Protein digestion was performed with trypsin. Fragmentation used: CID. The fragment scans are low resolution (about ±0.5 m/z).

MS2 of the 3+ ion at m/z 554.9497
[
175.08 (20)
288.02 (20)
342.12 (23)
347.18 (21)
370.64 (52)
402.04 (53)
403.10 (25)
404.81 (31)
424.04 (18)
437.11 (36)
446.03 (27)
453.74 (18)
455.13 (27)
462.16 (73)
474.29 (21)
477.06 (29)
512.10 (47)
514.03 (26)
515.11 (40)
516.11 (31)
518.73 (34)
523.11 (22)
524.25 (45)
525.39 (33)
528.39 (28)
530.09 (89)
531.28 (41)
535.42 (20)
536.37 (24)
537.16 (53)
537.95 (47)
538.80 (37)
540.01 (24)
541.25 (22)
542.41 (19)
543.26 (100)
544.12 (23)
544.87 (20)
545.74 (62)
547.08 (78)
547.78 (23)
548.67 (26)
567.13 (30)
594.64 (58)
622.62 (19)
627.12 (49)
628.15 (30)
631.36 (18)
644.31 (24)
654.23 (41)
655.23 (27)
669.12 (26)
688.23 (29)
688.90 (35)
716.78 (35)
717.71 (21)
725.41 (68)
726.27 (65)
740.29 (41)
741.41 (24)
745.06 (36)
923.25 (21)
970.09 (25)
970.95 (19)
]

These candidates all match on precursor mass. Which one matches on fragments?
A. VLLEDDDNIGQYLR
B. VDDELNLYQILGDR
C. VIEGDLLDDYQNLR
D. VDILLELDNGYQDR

VIEGDLLDDYQNLR, option C.

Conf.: almost certain
Matched peaks:
175.08,y1
288.02,y2
342.12,b3
347.18,y5^2
370.64,b7^2
402.04,y3
462.16,y7^2
512.10,y4-H2O
514.03,b5
518.73,y8^2
530.09,y4
531.28,y4 isotope
567.13,b10^2
627.12,b6
631.36,b11^2
688.23,b12^2
740.29,b7
741.41,b7 isotope
745.06,b13^2
923.25,y7